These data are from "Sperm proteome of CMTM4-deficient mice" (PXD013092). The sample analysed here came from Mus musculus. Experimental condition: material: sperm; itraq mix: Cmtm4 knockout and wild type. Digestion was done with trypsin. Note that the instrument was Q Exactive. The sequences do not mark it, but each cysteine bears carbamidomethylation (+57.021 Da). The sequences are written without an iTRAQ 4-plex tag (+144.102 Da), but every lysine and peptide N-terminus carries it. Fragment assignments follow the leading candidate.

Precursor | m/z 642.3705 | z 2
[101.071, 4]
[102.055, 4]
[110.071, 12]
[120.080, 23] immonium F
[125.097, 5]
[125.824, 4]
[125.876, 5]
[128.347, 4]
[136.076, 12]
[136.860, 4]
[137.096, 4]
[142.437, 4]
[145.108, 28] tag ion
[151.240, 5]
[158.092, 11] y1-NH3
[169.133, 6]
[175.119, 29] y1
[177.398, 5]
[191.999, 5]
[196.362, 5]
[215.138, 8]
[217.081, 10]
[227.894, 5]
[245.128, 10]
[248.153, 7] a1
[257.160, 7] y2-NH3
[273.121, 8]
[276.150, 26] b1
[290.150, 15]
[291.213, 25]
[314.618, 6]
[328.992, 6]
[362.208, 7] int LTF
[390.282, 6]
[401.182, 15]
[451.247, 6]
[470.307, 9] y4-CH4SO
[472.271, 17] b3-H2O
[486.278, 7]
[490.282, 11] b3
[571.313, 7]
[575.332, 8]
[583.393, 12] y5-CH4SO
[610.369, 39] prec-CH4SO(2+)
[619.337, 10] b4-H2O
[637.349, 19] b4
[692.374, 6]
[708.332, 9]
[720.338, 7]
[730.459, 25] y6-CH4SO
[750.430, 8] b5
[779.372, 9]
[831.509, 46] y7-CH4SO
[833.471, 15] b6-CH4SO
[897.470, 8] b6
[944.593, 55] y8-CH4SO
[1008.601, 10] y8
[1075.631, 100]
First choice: MLTFLM(+15.99)LVR
Probability correct: 0.99
Modifications: oxidation on M6
Chemical formula: C56[13C]3H102N13[15N]O13S2
Protein match: Cullin-associated NEDD8-dissociated protein 1 (Cand1, Q6ZQ38)